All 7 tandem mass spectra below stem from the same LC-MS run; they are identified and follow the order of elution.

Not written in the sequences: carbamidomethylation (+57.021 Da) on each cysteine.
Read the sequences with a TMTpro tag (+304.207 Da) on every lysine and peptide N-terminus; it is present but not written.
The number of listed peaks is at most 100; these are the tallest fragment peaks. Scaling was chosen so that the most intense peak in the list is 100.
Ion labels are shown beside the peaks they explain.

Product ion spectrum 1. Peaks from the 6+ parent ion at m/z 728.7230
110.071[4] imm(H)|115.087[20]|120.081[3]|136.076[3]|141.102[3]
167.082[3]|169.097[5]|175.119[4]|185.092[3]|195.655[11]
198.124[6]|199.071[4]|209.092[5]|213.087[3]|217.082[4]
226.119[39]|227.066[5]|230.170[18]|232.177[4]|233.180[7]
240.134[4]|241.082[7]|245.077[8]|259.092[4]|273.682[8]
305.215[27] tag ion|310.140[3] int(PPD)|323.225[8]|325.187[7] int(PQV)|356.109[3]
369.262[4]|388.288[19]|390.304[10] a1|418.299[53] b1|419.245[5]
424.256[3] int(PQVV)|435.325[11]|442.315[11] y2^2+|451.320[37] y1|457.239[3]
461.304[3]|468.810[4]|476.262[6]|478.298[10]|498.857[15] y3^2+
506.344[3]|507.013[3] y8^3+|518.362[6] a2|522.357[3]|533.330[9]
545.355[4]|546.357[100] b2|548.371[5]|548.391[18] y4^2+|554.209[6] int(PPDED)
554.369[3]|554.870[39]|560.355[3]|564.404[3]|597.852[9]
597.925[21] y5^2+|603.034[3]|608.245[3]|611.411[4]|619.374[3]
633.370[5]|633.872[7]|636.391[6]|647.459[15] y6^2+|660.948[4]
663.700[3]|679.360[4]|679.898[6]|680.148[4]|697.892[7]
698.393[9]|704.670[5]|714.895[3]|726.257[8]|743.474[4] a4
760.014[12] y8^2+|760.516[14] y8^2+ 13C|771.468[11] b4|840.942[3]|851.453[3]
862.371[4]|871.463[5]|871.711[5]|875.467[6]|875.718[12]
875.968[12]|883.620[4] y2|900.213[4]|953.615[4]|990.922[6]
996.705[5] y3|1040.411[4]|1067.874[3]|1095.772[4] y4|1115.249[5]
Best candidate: IQPQPPDEDGDHS[Phospho]DKEDEQPQVVVLKK 0.90
Elemental formula: C163[13C]28H309N40[15N]8O64P | Calculated monoisotopic mass: 4366.2840 Da | Explained intensity: 44% | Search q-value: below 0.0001 | From protein: Uncharacterized protein KIAA1143 (KIAA1143, Q96AT1) | Organism: Homo sapiens | Order taken from the database: P3-Q4, P5-Q19, P20-Q21

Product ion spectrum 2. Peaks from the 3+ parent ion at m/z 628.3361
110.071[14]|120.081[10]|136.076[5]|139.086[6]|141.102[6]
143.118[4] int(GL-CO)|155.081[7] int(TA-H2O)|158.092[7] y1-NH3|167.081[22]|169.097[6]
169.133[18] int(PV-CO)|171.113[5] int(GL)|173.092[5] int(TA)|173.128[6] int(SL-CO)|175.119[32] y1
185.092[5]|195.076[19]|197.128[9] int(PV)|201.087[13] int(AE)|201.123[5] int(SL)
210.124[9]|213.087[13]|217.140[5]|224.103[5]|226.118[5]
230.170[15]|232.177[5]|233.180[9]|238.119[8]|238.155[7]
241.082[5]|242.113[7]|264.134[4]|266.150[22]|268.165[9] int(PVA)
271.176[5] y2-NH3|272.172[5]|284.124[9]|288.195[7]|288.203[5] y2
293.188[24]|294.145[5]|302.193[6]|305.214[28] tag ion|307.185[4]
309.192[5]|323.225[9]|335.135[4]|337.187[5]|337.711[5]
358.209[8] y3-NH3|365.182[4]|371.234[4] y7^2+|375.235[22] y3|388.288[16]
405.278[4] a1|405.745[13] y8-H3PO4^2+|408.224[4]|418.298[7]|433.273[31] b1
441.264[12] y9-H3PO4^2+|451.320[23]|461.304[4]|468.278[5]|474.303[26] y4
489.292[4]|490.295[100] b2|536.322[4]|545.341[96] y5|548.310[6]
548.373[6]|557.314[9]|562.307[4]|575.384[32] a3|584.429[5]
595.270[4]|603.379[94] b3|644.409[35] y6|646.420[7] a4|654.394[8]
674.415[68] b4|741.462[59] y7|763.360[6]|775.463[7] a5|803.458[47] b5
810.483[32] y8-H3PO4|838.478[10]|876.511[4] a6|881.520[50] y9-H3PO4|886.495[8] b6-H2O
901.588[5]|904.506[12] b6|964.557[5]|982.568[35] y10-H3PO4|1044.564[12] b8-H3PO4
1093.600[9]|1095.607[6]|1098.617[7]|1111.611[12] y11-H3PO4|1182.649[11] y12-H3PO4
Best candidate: QGLAETAS[Phospho]PVAVSLR 0.99
Elemental formula: C72[13C]7H137N20[15N]2O28P | Calculated monoisotopic mass: 1881.9886 Da | Explained intensity: 68% | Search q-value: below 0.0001 | From protein: Pericentriolar material 1 protein (PCM1, Q15154) | Organism: Homo sapiens | Order taken from the database: A7-S8

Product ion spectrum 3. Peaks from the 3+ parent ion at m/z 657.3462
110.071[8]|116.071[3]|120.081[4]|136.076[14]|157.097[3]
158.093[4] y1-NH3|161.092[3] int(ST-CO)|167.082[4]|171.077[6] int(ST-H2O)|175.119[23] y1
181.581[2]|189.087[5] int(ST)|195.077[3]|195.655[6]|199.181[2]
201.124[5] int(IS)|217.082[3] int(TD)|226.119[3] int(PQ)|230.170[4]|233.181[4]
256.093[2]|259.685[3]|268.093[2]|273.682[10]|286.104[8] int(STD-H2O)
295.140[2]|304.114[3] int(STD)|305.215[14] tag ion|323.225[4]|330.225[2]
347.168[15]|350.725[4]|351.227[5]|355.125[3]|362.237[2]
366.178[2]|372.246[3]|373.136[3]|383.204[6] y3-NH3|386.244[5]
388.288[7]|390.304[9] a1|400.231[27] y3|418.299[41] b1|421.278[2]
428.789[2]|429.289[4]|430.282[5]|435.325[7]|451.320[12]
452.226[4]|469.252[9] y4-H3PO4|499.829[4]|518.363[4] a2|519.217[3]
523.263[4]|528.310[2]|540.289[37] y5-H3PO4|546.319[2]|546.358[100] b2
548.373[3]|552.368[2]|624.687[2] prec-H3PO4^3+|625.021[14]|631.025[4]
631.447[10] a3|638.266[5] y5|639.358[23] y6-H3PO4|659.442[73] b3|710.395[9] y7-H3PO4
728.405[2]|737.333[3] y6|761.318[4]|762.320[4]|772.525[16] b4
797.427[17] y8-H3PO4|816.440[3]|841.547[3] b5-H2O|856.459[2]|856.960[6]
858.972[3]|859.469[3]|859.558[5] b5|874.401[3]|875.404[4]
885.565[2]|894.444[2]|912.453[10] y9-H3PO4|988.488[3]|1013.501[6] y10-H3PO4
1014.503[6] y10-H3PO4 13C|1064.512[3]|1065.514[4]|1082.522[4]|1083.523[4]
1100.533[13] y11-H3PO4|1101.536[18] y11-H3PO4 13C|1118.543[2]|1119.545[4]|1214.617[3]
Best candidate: IQIISTDSAVAS[Phospho]PQR 0.99
Elemental formula: C75[13C]7H142N21[15N]2O30P | Calculated monoisotopic mass: 1969.0206 Da | Explained intensity: 66% | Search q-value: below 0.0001 | From protein: Nuclear receptor subfamily 2 group C member 2 (NR2C2, P49116) | Organism: Homo sapiens | Order taken from the database: T6-A9, A11-S12, P13-Q14

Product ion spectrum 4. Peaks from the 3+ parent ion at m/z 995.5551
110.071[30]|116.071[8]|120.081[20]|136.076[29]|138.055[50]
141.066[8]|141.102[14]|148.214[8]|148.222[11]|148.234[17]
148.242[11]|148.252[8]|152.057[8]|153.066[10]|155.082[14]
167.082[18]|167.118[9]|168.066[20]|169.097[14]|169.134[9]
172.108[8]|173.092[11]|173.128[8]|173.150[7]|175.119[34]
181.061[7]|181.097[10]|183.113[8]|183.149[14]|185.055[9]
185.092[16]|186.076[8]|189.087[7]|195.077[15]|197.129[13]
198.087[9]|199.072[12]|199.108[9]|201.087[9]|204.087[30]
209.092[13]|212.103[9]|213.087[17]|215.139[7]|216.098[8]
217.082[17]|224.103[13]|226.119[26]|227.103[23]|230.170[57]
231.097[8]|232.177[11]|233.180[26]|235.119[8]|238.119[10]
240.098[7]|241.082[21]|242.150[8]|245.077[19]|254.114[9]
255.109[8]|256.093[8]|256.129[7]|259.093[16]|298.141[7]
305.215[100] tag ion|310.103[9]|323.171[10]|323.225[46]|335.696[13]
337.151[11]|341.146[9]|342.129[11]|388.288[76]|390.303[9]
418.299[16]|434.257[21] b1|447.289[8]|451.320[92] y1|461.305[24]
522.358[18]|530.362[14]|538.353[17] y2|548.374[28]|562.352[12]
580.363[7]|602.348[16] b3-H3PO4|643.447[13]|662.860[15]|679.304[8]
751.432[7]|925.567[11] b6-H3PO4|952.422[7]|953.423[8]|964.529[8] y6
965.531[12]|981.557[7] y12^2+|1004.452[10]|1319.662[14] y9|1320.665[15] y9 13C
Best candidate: EVS[Phospho]PLLPKLPEEPEAESK 0.90
Elemental formula: C113[13C]21H222N23[15N]6O43P | Calculated monoisotopic mass: 2983.6341 Da | Explained intensity: 19% | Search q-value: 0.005 | From protein: Zinc finger homeobox protein 3 (ZFHX3, Q15911) | Organism: Homo sapiens | Order taken from the database: V2-L6, P7-L9, P10-E12, P13-E16

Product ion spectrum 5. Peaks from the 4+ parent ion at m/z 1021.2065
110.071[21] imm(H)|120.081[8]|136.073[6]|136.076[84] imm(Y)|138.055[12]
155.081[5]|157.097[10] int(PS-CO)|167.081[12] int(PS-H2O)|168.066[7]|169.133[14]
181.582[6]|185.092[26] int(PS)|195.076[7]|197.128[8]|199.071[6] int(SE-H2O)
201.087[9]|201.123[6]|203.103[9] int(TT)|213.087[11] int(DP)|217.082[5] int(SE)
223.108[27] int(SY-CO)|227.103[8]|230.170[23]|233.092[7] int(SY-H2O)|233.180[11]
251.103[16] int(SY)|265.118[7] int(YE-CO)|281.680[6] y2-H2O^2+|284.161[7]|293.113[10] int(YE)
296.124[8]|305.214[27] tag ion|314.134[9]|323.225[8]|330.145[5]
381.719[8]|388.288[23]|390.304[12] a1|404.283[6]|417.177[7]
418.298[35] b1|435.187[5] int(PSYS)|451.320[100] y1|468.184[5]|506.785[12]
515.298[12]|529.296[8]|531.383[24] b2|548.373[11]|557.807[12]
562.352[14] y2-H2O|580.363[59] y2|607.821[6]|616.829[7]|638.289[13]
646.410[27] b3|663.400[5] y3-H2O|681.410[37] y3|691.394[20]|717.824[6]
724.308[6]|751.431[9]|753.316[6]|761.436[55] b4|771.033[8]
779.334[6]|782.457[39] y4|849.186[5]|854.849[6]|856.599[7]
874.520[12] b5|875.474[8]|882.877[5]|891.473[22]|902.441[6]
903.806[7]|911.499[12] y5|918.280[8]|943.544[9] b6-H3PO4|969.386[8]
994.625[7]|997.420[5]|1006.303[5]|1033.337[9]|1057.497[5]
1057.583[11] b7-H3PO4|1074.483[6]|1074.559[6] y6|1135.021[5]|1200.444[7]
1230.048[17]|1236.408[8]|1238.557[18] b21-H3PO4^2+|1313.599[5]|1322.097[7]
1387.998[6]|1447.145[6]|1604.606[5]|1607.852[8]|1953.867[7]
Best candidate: LLDDIS[Phospho]NGYDDSEDGGHTLGDPSYSYETTEK 0.98
Elemental formula: C159[13C]14H260N37[15N]4O70P | Calculated monoisotopic mass: 4080.8134 Da | Explained intensity: 58% | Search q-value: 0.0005 | From protein: Microtubule-associated protein 1B (MAP1B, P46821) | Organism: Homo sapiens | Order taken from the database: S6-S25

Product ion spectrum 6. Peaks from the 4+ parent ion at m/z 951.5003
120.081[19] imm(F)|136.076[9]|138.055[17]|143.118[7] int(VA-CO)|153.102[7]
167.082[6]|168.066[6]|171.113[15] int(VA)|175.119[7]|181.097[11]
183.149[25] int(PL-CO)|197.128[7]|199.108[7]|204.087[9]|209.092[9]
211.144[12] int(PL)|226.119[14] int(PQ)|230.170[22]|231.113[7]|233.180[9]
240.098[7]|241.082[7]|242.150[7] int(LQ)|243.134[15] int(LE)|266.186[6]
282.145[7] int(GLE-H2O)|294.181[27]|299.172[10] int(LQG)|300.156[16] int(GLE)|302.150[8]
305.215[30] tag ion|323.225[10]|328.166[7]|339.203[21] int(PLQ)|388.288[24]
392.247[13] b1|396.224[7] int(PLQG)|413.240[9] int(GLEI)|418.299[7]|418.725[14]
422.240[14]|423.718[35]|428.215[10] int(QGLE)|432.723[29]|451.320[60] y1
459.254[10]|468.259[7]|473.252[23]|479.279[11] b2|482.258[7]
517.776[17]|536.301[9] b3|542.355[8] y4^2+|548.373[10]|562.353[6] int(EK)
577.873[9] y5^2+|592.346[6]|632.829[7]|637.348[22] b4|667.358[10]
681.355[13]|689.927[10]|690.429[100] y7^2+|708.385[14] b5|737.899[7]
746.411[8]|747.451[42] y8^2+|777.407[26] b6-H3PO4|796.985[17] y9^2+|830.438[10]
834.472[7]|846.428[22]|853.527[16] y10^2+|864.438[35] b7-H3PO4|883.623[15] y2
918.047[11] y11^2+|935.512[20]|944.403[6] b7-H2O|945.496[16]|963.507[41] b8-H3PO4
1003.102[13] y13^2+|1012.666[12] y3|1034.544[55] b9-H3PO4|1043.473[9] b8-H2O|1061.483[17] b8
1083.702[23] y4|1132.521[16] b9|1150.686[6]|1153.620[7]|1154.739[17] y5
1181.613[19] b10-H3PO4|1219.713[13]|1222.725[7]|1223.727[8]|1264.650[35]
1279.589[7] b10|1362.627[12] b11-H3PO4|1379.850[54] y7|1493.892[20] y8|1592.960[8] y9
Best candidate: SSGTAS[Phospho]SVAFT[Phospho]PLQGLEIVNPQAAEKK 0.85; SSGTASS[Phospho]VAFT[Phospho]PLQGLEIVNPQAAEKK 0.15
Elemental formula: C143[13C]21H273N35[15N]6O56P2 | Calculated monoisotopic mass: 3801.9777 Da | Explained intensity: 61% | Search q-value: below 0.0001 | From protein: U4/U6 small nuclear ribonucleoprotein Prp31 (PRPF31, Q8WWY3) | Organism: Homo sapiens | Order taken from the database: S6-V8, T11-Q14, G15-L16, P21-Q22

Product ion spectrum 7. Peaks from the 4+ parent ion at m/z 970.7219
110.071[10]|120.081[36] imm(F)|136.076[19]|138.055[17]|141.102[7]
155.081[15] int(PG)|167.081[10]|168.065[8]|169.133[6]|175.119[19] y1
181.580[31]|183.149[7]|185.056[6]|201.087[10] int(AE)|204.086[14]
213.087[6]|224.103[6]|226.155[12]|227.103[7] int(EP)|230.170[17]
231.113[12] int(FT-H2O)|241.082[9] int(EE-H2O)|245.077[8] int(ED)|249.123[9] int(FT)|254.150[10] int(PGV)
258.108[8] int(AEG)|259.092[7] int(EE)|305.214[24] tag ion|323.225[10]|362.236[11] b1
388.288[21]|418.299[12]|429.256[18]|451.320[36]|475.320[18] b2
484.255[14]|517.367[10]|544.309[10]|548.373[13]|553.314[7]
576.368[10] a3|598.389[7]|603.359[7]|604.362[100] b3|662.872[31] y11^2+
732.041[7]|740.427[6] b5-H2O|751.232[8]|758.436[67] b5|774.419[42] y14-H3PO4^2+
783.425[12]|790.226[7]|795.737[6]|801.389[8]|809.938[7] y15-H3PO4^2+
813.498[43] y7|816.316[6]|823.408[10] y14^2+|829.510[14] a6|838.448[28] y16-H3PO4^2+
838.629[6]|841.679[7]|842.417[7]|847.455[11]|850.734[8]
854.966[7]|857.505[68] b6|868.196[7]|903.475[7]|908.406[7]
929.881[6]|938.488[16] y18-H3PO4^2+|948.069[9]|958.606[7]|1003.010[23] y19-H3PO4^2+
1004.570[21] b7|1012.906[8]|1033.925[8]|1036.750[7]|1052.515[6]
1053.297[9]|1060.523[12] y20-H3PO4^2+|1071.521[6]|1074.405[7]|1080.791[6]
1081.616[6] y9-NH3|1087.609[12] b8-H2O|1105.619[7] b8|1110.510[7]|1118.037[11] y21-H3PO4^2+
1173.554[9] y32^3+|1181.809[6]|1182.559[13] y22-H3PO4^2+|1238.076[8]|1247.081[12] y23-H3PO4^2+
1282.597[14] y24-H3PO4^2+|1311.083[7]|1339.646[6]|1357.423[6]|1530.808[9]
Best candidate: GLEPGVFTLAEEDDEAEGAPGS[Phospho]PEREPPAILFR 0.99
Elemental formula: C162[13C]7H261N40[15N]2O60P | Calculated monoisotopic mass: 3878.8576 Da | Explained intensity: 57% | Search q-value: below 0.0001 | From protein: Anoctamin-8 (ANO8, Q9HCE9) | Organism: Homo sapiens | Order taken from the database: P4-G5, L9-A19, P20-S22, P23-E26, P27-F32

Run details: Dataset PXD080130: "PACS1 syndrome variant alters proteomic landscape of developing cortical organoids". Organism(s): Homo sapiens. Organoids were sonicated and digested with trypsin on S-Traps, then labelled in five TMTpro 16-plexes with a pooled reference channel. Peptides were split for high-pH reverse-phase fractionation (8 fractions) and Fe-NTA phosphopeptide enrichment (5 fractions), then analysed on an Orbitrap Fusion Lumos. Sample details: material: cortical organoids. Digestion protease: trypsin. The peptide ions were fragmented by HCD; the mass spectrometer was Orbitrap Fusion Lumos.